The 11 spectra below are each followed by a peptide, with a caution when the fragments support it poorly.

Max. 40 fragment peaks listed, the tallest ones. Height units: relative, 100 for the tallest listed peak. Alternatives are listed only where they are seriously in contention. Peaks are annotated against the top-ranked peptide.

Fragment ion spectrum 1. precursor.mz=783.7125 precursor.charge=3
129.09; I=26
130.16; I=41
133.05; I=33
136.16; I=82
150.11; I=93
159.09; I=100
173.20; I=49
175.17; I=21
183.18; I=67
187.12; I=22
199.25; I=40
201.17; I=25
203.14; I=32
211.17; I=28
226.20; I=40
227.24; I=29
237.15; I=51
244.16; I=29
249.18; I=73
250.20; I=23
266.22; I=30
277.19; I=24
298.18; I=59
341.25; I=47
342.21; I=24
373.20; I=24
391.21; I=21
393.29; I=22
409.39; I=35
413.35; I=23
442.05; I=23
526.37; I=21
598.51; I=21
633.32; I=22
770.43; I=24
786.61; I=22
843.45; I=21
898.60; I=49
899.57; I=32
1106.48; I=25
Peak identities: imm(Y) (136.16), y1 (150.11), y2 (237.15), b2-NH3 (249.18), b2 (266.22), y4-H2O (391.21), b6++ (393.29), y4 (409.39), b10++ (598.51), b7 (898.60), b7 isotope (899.57)
Candidate: KHKDLYLPLSLDDSDSLGDSM
Chance of being right: 0.90
Source protein: Neuronal migration protein doublecortin (Dcx, Q9ESI7)
Measured neutral mass: 2348.116 Da

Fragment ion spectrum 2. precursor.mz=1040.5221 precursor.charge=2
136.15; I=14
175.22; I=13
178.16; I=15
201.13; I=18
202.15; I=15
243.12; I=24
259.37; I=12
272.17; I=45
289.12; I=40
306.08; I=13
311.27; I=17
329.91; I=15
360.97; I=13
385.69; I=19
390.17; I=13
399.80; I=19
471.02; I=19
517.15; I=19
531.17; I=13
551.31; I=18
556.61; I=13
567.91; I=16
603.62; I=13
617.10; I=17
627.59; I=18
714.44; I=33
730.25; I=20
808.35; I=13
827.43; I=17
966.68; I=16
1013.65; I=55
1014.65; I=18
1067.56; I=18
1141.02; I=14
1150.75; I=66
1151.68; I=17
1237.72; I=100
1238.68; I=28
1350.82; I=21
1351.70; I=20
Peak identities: y1 (175.22), b2 (243.12), y2 (272.17), b4 (531.17), y5 or b10++ (627.59), y6 (714.44), b6 (730.25), y7 (827.43), y8 (1013.65), y8 isotope (1014.65), b9 (1067.56), y9 (1150.75), y9 isotope (1151.68), y10 (1237.72), y10 isotope (1238.68), y11 (1350.82), y11 isotope (1351.70)
Candidate: LEC[Carbamidomethyl]QQALSHWLSNQIPR
Chance of being right: 0.99
Source protein: Rho GTPase activating protein 23 (Arhgap23, F1M2D4)
Measured neutral mass: 2079.030 Da

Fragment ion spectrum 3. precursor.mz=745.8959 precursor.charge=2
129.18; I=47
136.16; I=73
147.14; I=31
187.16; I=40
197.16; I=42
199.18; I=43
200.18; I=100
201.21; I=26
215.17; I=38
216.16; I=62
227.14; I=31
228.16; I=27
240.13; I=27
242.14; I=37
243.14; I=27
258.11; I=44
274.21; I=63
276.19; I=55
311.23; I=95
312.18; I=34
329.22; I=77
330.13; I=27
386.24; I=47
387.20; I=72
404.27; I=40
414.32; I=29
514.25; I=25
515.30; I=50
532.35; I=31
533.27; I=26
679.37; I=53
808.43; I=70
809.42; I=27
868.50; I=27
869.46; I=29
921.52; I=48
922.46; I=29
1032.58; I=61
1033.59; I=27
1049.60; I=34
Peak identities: y1-H2O (129.18), y1 (147.14), a2 (187.16), b2-H2O (197.16), b2 (215.17), y2 (276.19), b3-H2O (311.23), b3 (329.22), y3 (404.27), a4 (414.32), y4-H2O (514.25), y4 (532.35), y5 (679.37), y6 (808.43), y6 isotope (809.42), y7 (921.52), y7 isotope (922.46), y8 (1049.60)
Candidate: LTNIQIEFQQEK
Chance of being right: 0.99
Source protein: Janus kinase and microtubule-interacting protein 1 (Jakmip1, Q3SWS9)
Measured neutral mass: 1489.777 Da

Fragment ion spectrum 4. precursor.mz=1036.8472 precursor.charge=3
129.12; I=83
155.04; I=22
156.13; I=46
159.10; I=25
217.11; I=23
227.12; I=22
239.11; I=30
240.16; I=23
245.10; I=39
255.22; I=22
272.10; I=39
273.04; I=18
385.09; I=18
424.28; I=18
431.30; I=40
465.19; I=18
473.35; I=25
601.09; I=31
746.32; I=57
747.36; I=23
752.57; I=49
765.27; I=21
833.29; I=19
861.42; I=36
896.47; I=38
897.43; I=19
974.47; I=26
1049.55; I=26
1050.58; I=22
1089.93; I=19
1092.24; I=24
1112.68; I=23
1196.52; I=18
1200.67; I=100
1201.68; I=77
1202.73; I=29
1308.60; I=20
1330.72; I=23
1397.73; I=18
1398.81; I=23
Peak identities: imm(W) (159.10), a2 (272.10), y3 (431.30), y15+++ or y10++ (601.09), y6 (746.32), y6 isotope (747.36), y7 (861.42), y8 (974.47), y10 (1200.67), y10 isotope (1201.68), b11 (1308.60), b23-H2O++ (1330.72)
Candidate: WINAGHEEEELKPFVEPELDISDQKR
Chance of being right: 0.60
Alternative assignments: another sequence or form - 0.40
Measured neutral mass: 3107.520 Da

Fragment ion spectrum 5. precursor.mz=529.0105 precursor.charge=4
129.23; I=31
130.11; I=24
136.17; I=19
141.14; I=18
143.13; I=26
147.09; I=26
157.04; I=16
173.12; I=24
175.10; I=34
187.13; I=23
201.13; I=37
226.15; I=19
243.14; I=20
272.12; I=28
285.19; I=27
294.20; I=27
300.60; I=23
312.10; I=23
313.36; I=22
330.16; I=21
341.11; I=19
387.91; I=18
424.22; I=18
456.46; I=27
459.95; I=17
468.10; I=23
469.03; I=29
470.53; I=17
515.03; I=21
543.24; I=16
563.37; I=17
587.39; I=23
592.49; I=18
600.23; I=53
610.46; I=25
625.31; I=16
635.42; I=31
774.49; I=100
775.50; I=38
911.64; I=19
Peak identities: y1-H2O (129.23), b2 (143.13), y1 (147.09), b4++ (201.13), y2-NH3 (243.14), b3 (272.12), y6++ (387.91), y11+++ (424.22), y7++ (456.46), b6 (543.24), y10++ (600.23), y11++ (635.42), y6 (774.49), y6 isotope (775.50), y7 (911.64)
Candidate: AAEEAASTLASSIHPEQC[Carbamidomethyl]IK
Chance of being right: 0.90
Source protein: Cytoplasmic linker associated protein 1 (Clasp1, F1LNQ9)
Measured neutral mass: 2112.013 Da

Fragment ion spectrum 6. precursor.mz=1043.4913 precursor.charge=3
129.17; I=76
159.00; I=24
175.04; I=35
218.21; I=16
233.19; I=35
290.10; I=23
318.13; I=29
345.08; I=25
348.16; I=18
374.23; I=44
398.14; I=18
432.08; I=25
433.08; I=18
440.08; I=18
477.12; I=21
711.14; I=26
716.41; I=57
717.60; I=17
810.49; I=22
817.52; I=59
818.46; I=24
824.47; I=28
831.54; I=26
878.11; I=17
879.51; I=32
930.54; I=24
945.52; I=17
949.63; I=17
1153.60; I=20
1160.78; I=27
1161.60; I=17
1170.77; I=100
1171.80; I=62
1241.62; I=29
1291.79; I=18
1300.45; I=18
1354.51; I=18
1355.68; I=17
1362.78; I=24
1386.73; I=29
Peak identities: imm(W) (159.00), y1 (175.04), a2 (290.10), b2 (318.13), y3 (374.23), b3 (432.08), y6 (716.41), y6 isotope (717.60), y7 (831.54), y10-NH3 (1153.60), y10 (1170.77), y10 isotope (1171.80), b10 (1241.62), b11 (1354.51), b11 isotope (1355.68), y12 (1386.73)
Candidate: WMNVGHEEEELKPYSEPELDLNDAKR
Chance of being right: 0.90
Source protein: Serine/threonine-protein kinase MARK1 (Mark1, O08678)
Measured neutral mass: 3127.452 Da

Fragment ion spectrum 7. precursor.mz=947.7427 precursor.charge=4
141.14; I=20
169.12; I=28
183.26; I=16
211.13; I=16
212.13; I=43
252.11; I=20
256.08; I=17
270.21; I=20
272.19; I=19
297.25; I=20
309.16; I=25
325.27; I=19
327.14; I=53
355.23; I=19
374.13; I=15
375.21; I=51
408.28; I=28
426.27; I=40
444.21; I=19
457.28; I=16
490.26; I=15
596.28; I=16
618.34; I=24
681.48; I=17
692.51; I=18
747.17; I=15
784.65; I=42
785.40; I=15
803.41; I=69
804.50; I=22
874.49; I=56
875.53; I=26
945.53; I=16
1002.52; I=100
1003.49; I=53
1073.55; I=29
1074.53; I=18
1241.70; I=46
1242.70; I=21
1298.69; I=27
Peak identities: b2-H2O (169.12), b3-H2O (256.08), b4-H2O (355.23), y3 (375.21), b5-H2O (426.27), b5 (444.21), y4 (490.26), y5 (618.34), y17++ (784.65), y7-H2O (785.40), y7 (803.41), y7 isotope (804.50), y8 (874.49), y8 isotope (875.53), y9 (945.53), y10 (1002.52), y10 isotope (1003.49), y11 (1073.55), y11 isotope (1074.53), y13 (1241.70), y13 isotope (1242.70), y14 (1298.69)
Candidate: EGSVAPLPLYTSPSLPNITLGLPATGPAAGAAGQQDAER
Chance of being right: 0.90
Source protein: Histone deacetylase 4 (Hdac4, Q99P99)
Measured neutral mass: 3786.942 Da

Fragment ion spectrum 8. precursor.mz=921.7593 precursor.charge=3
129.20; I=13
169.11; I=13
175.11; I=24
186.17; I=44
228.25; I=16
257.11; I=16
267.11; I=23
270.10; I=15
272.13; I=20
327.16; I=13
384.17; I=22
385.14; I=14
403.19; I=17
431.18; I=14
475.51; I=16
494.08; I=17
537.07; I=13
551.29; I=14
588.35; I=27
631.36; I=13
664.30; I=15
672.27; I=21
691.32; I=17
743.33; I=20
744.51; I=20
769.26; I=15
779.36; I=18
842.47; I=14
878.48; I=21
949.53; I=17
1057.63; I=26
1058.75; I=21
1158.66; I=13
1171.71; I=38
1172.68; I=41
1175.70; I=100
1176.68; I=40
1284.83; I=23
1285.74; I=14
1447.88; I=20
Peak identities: b3++ (129.20), b2-NH3 (169.11), y1 (175.11), b2 (186.17), b3 (257.11), y8++ (475.51), y10++ (588.35), y5 (631.36), b8-H2O (769.26), y8 (949.53), y10 (1175.70), y10 isotope (1176.68)
Candidate: ANAPGNDFQGNNGAFLPENGFHYVGR
Chance of being right: 0.90
Measured neutral mass: 2762.256 Da

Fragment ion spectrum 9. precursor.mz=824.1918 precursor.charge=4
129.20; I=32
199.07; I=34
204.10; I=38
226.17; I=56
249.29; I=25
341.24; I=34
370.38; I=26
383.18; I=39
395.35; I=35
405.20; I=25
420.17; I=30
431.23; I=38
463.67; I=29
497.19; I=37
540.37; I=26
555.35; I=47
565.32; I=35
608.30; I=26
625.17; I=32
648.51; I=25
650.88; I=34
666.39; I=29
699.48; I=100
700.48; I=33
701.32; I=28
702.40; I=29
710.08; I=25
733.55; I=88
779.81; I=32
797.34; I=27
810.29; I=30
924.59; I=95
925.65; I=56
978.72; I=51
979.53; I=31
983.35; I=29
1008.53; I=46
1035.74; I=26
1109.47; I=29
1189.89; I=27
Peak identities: y1-H2O (129.20), y2 (204.10), b4 (395.35), b6 (565.32), b7-H2O (648.51), b7 (666.39), y7 (699.48), y7 isotope (700.48), b16-H2O++ (797.34), y9 (924.59), y9 isotope (925.65), b10 (978.72), b10 isotope (979.53), b11 (1109.47)
Candidate: VPVVGITPSQMVANAFC[Carbamidomethyl]SAAQLQPQPATLLGK
Chance of being right: 0.90
Source protein: Numb-like protein (Numbl, A1L1I3)
Measured neutral mass: 3292.738 Da

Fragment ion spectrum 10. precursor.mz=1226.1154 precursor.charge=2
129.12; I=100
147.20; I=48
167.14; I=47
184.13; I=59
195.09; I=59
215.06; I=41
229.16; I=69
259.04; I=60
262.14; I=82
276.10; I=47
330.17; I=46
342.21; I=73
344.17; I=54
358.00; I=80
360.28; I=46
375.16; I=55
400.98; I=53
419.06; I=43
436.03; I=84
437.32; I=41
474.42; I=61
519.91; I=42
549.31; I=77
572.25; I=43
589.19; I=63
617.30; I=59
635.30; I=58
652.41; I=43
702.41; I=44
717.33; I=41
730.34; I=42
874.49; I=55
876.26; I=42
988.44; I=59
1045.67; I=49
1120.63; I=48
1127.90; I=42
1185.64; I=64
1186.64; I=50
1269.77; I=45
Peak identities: y1-H2O (129.12), y1 (147.20), b2-NH3 (259.04), y2 (262.14), b2 (276.10), y3 or b3 (375.16), y4 (474.42), y5 (589.19), y6 (702.41), b6-NH3 (717.33)
Candidate: QM[Oxidation]VETELKLIC[Carbamidomethyl]C[Carbamidomethyl]DILDVLDK
Chance of being right: 0.90
Source protein: 14-3-3 protein epsilon (Ywhae, P62260)
Measured neutral mass: 2450.216 Da

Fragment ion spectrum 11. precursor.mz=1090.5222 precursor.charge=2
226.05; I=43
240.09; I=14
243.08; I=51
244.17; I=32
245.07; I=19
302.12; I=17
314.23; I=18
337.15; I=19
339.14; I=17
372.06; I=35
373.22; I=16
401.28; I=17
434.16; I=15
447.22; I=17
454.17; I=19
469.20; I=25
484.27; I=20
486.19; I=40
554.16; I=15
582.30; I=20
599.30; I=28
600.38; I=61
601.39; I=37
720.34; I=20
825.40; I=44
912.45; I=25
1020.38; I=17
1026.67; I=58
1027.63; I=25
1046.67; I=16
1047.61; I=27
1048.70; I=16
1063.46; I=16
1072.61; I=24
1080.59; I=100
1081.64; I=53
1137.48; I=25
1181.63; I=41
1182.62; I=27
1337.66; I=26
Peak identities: b2-H2O (226.05), b3 (372.06), y4 (447.22), b4-NH3 (469.20), b4 (486.19), b5-NH3 (582.30), b5 (599.30), y8 (825.40), y9 (912.45), y11-NH3 (1063.46), y11 (1080.59), y12 (1181.63), y12 isotope (1182.62), y14 (1337.66)
Candidate: DQQNLPFGVTPASPSGHSQGR
Chance of being right: 0.99
Source protein: Serine/threonine-protein kinase MARK2 (Mark2, O08679)
Measured neutral mass: 2179.030 Da

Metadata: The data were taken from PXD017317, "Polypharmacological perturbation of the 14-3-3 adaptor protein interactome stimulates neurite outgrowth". The origin of the sample is Rattus norvegicus. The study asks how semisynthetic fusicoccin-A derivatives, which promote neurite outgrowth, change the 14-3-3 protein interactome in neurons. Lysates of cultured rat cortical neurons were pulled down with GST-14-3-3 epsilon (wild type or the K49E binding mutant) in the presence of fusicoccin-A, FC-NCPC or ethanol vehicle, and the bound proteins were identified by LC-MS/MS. Enzymatic digestion was performed using trypsin. The instrument was Orbitrap Fusion. Fragments were measured at unit resolution, so match them within 0.5 m/z.